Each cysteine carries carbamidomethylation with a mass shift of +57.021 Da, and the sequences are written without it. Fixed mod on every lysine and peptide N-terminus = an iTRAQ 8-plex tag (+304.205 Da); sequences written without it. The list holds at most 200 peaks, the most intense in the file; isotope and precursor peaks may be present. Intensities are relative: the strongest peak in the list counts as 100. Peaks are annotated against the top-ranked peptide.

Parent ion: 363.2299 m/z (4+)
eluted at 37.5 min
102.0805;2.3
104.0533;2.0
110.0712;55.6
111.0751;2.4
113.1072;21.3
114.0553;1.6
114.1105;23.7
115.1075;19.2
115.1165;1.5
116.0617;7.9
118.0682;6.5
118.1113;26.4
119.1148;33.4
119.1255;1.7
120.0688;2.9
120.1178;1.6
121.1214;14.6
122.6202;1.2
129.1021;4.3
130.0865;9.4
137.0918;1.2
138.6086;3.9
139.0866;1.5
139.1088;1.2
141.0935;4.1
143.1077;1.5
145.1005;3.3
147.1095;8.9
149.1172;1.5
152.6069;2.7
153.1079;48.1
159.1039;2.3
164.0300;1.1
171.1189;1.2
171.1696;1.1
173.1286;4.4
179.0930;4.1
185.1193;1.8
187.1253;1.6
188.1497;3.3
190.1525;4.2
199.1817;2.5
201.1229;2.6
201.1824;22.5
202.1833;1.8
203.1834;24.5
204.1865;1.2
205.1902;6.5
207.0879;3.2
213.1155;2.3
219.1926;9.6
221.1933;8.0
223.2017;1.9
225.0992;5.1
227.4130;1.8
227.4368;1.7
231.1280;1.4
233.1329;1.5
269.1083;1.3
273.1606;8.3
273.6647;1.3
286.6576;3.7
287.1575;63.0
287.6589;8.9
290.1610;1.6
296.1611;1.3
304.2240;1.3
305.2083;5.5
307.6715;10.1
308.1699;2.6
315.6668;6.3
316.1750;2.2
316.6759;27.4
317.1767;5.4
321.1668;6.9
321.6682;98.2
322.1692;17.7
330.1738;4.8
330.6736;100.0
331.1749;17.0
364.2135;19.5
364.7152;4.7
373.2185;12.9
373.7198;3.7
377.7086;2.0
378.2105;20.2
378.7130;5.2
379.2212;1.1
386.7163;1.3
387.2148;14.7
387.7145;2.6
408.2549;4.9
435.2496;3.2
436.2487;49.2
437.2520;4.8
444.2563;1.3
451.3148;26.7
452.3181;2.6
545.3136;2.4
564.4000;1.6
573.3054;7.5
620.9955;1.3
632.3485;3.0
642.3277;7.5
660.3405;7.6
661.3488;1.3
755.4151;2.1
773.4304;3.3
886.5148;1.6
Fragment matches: 451.3148: y1 +K, 564.4000: y2 +I, 436.2487: b1 +M, 573.3054: b2 +H, 287.1575: b2²⁺, 660.3405: b3 +S, 330.6736: b3²⁺, 773.4304: b4 +L, 387.2148: b4²⁺, 886.5148: b5 +L, 642.3277: b3-H2O, 321.6682: b3-H2O²⁺, 755.4151: b4-H2O, 378.2105: b4-H2O²⁺, 408.2549: a1, 545.3136: a2, 632.3485: a3, 173.1286: internal SL-CO, 201.1229: internal SL, 104.0533: imm(M), 110.0712: imm(H), 305.2083: cleaved tag, 113.1072: reporter ion, 114.1105: reporter ion, 115.1075: reporter ion, 115.1165: reporter ion, 118.1113: reporter ion, 119.1148: reporter ion, 120.1178: reporter ion, 121.1214: reporter ion, 111.0751: imm(H) isotope, 287.6589: b2²⁺ isotope, 322.1692: b3-H2O²⁺ isotope, 331.1749: b3²⁺ isotope, 378.7130: b4-H2O²⁺ isotope, 387.7145: b4²⁺ isotope, 437.2520: b1 isotope, 452.3181: y1 isotope, 661.3488: b3 isotope
Proposed peptide: MHSLLIK (99%)
Molecular formula: C52[13C]14H116N16[15N]2O15S | Precursor error: -6.4 ppm | Explained intensity: 65% | Observed mass: 1448.890 Da

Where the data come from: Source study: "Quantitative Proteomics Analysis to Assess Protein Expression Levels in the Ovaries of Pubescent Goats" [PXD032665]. In terms of species, the sample is from Capra hircus. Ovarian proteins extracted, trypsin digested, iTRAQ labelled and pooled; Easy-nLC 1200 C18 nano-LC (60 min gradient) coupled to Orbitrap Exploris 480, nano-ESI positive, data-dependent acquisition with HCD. Sample details: strain: Anhui white goat; material: ovary; itraq mix: prepubertal and pubertal ovaries. The sample was digested using trypsin.